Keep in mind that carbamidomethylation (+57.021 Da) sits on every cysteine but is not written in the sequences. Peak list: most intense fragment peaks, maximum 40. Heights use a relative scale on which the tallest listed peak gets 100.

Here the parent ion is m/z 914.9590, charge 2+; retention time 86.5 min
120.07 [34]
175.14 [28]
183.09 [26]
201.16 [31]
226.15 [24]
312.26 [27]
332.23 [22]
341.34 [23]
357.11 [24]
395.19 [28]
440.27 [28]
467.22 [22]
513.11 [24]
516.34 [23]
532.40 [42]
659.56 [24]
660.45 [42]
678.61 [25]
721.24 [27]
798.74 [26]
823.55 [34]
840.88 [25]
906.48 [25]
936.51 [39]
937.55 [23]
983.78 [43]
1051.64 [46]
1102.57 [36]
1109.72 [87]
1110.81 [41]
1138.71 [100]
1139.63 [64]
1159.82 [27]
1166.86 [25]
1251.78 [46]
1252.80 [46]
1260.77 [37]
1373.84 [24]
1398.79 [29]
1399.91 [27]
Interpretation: EVTTFLSDLYQQTQR
Certainty: 99%
Mods: none
Molecular formula: C80H125N21O28
Calculated mass: 1827.9003 Da
Precursor error: +1.7 ppm
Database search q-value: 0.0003
Protein's organism: Toxoplasma gondii
Precursor neutral mass: 1827.903 Da
Ions assigned: 120.07: imm F; 175.14: y1+; 201.16: a2+; 312.26: b3-H2O+; 532.40: y4+; 660.45: y5+; 823.55: y6+; 936.51: y7+; 937.55: y7+ isotope; 1051.64: y8+; 1138.71: y9+; 1139.63: y9+ isotope; 1251.78: y10+; 1398.79: y11+; 1399.91: y11+ isotope

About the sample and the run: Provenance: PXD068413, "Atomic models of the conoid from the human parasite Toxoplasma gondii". The sample was taken from Toxoplasma gondii. Proteolytic enzyme: trypsin. The peptides were measured on Orbitrap Eclipse. Fragment masses are of low resolution, good to about 0.5 m/z.